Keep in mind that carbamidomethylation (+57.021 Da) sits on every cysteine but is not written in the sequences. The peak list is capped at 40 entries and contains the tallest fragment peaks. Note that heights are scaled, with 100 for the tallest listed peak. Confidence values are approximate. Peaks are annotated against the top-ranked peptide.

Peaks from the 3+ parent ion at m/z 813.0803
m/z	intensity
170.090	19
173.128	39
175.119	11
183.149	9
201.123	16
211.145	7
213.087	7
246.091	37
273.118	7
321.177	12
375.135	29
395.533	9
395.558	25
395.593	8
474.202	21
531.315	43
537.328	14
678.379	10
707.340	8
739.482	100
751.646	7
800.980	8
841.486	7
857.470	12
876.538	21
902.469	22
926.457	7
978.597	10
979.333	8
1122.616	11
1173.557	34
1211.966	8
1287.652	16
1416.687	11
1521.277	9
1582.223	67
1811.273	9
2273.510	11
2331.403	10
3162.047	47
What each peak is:
m/z 246.09: b2
m/z 321.18: y3
m/z 375.14: b3
m/z 474.20: b4
m/z 531.32: y5
m/z 678.38: y6
m/z 902.47: y8
ID: NMEVIKDNFTTIESHFPISSK
P(correct): 90%
PTMs: none
Formula: C108H169N27O35S
Cleavages seen: 7 of 20
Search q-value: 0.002
Protein: Putative dynactin subunit (A0A3Q0KGS9)
Location: 376-396
Protein's organism: Schistosoma mansoni
Precursor neutral mass: 2436.219 Da
Residues whose order the peaks leave open: N1-M2, I5-E13, S14-H15, P17-I18, S19-K21

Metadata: Sample organism: Schistosoma mansoni. Sample details: material: esophageal fragment; time: adult, 45 days after mouse infection. Protease for the digest: trypsin.